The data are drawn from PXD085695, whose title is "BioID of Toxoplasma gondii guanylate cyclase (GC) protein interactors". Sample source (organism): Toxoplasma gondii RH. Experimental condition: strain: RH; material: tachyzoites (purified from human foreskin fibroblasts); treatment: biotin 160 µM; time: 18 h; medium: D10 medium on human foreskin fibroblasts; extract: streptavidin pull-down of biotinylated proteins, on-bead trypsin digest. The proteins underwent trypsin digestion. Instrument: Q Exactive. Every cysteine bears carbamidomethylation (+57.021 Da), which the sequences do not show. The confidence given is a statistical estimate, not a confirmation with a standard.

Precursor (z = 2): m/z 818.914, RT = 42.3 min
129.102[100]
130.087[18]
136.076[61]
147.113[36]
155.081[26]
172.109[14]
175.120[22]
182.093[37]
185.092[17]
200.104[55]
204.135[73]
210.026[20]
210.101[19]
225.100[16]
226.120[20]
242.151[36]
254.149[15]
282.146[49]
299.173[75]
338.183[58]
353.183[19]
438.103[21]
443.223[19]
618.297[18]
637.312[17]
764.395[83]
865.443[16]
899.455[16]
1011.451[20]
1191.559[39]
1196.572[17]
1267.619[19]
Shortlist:
* QAVAATETTPFSSAQK 90%
Modifications: none | Molecular formula: C70H113N19O26 | Share of listed intensity explained: 54% | Backbone bonds with an ion: 7 of 15 | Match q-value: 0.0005 | Protein: Transmembrane protein (BN1205_083240, B9QE07) | Location: 724-739 | Precursor neutral mass: 1635.813 Da | Stretches of unproven order: Q1-A2, T6-T8, P10-Q15
Matched peaks: 129.102 y(1)-H2O+, 130.087 y(1)-NH3+, 147.113 y(1)+, 172.109 a(2)+, 182.093 b(2)-H2O+, 200.104 b(2)+, 242.151 int AVA, 282.146 b(3)-NH3+, 299.173 b(3)+, 353.183 b(4)-NH3+, 764.395 y(7)+, 865.443 y(8)+, 1196.572 y(11)+, 1267.619 y(12)+